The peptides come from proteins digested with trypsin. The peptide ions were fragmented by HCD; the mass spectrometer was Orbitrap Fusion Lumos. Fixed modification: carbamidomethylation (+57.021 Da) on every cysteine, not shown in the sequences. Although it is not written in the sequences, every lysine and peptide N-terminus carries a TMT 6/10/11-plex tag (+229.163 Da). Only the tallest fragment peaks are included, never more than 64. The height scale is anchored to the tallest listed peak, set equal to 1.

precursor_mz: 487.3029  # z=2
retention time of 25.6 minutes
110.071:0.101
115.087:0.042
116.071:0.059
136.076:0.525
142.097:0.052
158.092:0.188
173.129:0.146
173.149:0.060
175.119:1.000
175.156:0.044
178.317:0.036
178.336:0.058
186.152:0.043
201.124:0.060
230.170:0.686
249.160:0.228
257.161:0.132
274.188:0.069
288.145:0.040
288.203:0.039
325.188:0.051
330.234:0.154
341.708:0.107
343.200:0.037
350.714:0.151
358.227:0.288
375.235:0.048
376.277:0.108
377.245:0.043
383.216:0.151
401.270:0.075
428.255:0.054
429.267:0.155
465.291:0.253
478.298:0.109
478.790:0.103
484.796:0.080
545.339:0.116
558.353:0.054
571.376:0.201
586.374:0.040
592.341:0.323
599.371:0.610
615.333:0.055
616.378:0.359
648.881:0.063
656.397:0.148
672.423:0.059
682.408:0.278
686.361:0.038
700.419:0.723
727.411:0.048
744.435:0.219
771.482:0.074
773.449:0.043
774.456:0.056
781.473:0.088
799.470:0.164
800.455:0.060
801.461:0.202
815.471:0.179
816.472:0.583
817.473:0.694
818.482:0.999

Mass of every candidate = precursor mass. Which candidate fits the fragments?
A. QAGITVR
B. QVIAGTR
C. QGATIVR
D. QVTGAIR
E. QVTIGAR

A, QAGITVR. A count of matched b and y ions gives 9 for A, 3 for B, 5 for C, 5 for D and 4 for E.

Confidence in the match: 0.95
Fragment assignments: y(1)-NH3 at 158.092 | y(1) at 175.119 | cleaved tag at 230.170 | y(2)-NH3 at 257.161 | y(2) at 274.188 | a(1) at 330.234 | int(AGIT) at 343.200 | b(1) at 358.227 | y(3) at 375.235 | a(2) at 401.270 | b(2) at 429.267 | parent-H2O^2+ at 478.298 | parent-NH3^2+ at 478.790 | y(5) at 545.339 | a(4) at 571.376 | b(4) at 599.371 | y(6) at 616.378 | a(5) at 672.423 | b(5)-H2O at 682.408 | b(5) at 700.419 | b(6)-H2O at 781.473